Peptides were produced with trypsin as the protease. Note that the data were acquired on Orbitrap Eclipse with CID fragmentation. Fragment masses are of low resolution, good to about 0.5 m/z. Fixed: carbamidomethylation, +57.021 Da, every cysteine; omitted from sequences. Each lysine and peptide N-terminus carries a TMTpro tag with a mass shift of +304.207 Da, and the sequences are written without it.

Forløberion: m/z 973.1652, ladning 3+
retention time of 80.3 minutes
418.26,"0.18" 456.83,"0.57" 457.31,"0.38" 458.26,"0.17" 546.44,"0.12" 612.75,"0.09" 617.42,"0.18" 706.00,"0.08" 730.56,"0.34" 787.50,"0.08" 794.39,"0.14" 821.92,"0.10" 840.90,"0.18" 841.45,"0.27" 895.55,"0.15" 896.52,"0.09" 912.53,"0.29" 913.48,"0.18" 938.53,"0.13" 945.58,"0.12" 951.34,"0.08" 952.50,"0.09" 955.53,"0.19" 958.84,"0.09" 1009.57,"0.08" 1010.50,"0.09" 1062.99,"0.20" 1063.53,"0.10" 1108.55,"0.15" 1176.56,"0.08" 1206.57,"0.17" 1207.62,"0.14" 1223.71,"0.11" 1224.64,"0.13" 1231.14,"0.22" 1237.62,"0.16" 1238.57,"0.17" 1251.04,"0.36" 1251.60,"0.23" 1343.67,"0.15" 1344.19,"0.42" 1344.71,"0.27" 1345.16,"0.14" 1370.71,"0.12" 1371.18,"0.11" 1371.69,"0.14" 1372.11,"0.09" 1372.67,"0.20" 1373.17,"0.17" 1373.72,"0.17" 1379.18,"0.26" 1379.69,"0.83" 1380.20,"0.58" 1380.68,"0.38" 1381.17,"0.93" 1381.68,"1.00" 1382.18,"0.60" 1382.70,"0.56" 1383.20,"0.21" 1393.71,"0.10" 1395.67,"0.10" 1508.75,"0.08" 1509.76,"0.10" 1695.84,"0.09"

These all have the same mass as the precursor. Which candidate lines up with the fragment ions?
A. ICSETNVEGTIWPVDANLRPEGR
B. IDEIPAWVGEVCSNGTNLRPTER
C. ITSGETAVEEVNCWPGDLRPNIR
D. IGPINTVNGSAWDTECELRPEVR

A

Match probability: 0.99
Peak annotations:
456.83,y8++
1251.04,y22++
912.53,y8
841.45,y7
1372.67,b22++
1062.99,y19++
913.48,y8 isotope
840.90,y15++
418.26,b1
1237.62,b8
895.55,b5 or y8-NH3
1108.55,b7
1343.67,b21++
794.39,b4
1223.71,y11
1395.67,b10
1010.50,y9-NH3
612.75,y11++
1508.75,b11